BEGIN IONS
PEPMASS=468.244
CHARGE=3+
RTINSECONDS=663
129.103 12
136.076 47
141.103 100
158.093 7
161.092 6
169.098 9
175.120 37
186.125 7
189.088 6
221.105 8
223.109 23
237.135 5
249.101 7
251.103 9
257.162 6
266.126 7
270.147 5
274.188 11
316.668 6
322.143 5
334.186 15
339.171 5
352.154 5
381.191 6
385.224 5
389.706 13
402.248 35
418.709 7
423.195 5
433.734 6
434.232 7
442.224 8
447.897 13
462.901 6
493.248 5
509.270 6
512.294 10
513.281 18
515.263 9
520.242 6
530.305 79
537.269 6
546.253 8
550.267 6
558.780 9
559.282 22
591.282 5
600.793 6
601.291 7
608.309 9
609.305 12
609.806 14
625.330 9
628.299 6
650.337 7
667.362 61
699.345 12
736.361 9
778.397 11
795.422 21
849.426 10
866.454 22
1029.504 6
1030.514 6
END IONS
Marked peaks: 136.076 -> Imm-Y, 158.093 -> y1-NH3, 161.092 -> internal TS-CO, 175.120 -> y1, 189.088 -> internal TS, 223.109 -> internal SY-CO, 251.103 -> internal SY, 257.162 -> y2-NH3, 266.126 -> internal QH, 270.147 -> b2-NH3, 274.188 -> y2, 334.186 -> y5^2+, 385.224 -> y3-NH3, 389.706 -> y6-NH3^2+, 402.248 -> y3, 433.734 -> y7^2+, 493.248 -> internal HQQV, 509.270 -> a4, 512.294 -> y4-H2O, 513.281 -> y4-NH3, 515.263 -> y8^2+, 520.242 -> b4-NH3, 530.305 -> y4, 537.269 -> b4, 550.267 -> y9-NH3^2+, 558.780 -> y9^2+, 591.282 -> b5-NH3, 600.793 -> y10-NH3^2+, 601.291 -> y10-NH3^2+ 13C, 608.309 -> b5, 609.305 -> y10^2+, 609.806 -> y10^2+ 13C, 650.337 -> y5-NH3, 667.362 -> y5, 736.361 -> b6, 778.397 -> y6-NH3, 795.422 -> y6, 849.426 -> y7-NH3, 866.454 -> y7
Best candidate: K[Carbamidomethyl]TSYAQHQQVR [55%]; [Carbamidomethyl]-KTSYAQHQQVR [30%]
Precursor neutral mass: 1401.710 Da

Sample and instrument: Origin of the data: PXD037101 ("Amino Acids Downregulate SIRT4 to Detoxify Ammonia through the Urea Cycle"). Sampled organism(s): Mus musculus. Sample conditions: material: liver; extract: carbamyl-lysine peptide immunoenrichment. The protease used was trypsin. Mass spectrometer Orbitrap Fusion Lumos, fragmentation HCD.